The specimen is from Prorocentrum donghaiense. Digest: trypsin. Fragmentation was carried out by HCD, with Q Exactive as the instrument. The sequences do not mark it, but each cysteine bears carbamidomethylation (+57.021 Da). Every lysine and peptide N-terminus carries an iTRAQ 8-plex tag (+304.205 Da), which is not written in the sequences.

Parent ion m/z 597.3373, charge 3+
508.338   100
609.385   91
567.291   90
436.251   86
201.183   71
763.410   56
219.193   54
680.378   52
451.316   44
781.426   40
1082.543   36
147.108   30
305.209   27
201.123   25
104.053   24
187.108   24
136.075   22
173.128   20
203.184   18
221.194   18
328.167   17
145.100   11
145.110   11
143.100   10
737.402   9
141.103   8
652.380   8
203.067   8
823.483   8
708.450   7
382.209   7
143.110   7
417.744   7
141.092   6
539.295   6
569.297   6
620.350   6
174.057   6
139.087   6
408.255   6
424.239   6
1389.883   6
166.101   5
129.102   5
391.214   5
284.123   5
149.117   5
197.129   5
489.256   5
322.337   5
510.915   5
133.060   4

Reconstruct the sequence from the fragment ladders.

The precursor at m/z 597.3373 with charge 3+ has a neutral mass of 1788.990 Da.

y series, reading in from the C-terminus, initial value water plus a proton (19.018):
y1 451.316: +432.298 = K(+304.21)
y2 508.338: +57.022 = G
y3 609.385: +101.047 = T
y4 708.450: +99.065 = V
y5 823.483: +115.033 = D
Last y ion to whole peptide (MH+): 966.51 = residues not identified by this step

b series, read from the N-terminus, beginning at a proton (1.007):
b1 436.251: +435.244 = M with the terminal +304.21
b2 567.291: +131.040 = M
b3 680.378: +113.087 = L/I
b4 781.426: +101.048 = T
b 1082.543: +301.117 = a gap that may be D + W (this step gives no order)

Between the cleavages of b 781.426 and y 823.483, by the precursor mass: 186.10 = a gap that may be W, or S + V (this step gives no order)

Partial sequence: MMLT[186.10]DVTGK. I and L are not distinguished.

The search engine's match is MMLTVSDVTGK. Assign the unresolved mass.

VS accounts for the 186.10 gap (calc. 186.100).
Total: 1788.994 Da calculated, 1788.990 Da from the precursor.

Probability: 99%
Ion assignments: 104.053: imm M; 173.128: TV-CO internal; 187.108: VS internal; 201.123: TV internal; 203.067: SD internal; 305.209: tag ion; 408.255: a1; 436.251: b1; 451.316: y1; 508.338: y2; 539.295: a2; 567.291: b2; 609.385: y3; 652.380: a3; 680.378: b3; 708.450: y4; 763.410: b4-H2O; 781.426: b4; 823.483: y5; 1082.543: b7